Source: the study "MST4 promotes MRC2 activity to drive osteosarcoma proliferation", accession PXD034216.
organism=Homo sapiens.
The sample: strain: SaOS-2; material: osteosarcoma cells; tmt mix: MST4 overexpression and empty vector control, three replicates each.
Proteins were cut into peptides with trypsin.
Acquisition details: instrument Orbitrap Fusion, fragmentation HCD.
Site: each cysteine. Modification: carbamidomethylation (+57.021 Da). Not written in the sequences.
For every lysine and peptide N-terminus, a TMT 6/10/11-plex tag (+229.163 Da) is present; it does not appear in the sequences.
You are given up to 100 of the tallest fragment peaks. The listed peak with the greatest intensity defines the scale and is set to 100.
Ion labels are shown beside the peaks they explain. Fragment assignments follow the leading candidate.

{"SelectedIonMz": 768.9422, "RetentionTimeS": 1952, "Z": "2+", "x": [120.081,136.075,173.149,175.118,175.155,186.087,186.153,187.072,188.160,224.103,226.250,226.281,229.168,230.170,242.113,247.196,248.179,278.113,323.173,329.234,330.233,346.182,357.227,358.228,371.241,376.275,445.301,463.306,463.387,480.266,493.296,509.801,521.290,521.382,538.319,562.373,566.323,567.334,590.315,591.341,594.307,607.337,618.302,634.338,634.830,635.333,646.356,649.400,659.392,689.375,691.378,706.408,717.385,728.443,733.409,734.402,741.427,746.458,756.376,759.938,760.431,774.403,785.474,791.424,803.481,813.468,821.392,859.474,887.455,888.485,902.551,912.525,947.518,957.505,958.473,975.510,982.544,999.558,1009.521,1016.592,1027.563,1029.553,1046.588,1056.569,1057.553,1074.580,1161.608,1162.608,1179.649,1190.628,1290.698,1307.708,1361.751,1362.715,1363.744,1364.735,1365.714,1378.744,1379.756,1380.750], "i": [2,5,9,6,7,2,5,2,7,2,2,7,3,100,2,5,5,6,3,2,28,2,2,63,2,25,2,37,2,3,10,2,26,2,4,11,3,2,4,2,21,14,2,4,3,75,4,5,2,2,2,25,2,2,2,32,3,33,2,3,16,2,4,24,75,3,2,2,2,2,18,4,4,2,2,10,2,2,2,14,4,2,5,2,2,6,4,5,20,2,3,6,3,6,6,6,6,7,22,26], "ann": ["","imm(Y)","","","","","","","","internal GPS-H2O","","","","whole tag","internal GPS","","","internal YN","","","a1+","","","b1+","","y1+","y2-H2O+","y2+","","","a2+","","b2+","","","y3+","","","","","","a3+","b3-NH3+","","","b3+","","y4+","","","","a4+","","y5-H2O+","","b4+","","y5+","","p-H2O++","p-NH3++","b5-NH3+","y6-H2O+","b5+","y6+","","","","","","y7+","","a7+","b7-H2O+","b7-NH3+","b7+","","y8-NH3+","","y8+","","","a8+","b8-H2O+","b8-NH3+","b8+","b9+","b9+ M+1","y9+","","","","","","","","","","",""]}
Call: QYNVGPSVSK - secure, 99%
Formula: C63[13C]8H115N15[15N]2O20; Precursor error: -1.0 ppm; Intensity explained: 74%; Backbone bonds with an ion: 9 of 9; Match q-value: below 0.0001; Species: Homo sapiens; Measured neutral mass: 1535.870 Da